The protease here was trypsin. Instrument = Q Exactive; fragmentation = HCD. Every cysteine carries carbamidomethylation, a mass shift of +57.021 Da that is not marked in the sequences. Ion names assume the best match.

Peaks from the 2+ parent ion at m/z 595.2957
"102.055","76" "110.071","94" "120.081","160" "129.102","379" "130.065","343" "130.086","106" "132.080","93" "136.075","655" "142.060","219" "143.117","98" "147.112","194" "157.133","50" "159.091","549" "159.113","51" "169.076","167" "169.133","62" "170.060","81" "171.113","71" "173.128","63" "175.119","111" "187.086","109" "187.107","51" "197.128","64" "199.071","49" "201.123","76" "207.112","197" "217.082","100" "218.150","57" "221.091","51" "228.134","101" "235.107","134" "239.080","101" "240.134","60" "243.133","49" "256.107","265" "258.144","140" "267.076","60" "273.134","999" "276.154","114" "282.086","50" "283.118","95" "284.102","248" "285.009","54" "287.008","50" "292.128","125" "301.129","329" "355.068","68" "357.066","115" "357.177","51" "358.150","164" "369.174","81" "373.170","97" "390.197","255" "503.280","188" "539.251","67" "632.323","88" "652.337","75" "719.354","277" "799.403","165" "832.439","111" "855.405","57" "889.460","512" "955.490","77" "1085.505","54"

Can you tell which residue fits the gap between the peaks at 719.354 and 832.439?
The gap equals 113.085 and corresponds to leucine or isoleucine (L/I), which has a residue mass of 113.084.

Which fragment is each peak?
a2+ = 273.134, W immonium = 159.091, y8+ = 889.460, y1-H2O+ = 129.102, b2+ = 301.129, y6+ = 719.354, y3+ = 390.197, b2-NH3+ = 284.102, y1+ = 147.112, y4+ = 503.280, b3+ = 358.150, y2-H2O+ = 258.144, y2+ = 276.154, y7+ = 832.439, y1-NH3+ = 130.086, int(LN) = 228.134, int(SE) = 217.082, int(GL-CO) = 143.117, y3-NH3+ = 373.170, b2-H2O+ = 283.118, y5+ = 632.323, int(LS) = 201.123, E immonium = 102.055, int(GL) = 171.113, int(LS-CO) = 173.128, int(ELN) = 357.177, int(EL) = 243.133, int(SE-H2O) = 199.071

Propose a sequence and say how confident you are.
  NWGLSELNEK (high)

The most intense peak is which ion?
The peak at m/z 273.134 comes from a2+, that is, the first 2 residues (NW), charge 1+, minus CO.

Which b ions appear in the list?
b2 and b3.

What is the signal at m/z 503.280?
That peak, m/z 503.280, is y4+: the last 4 residues (LNEK), charge 1+.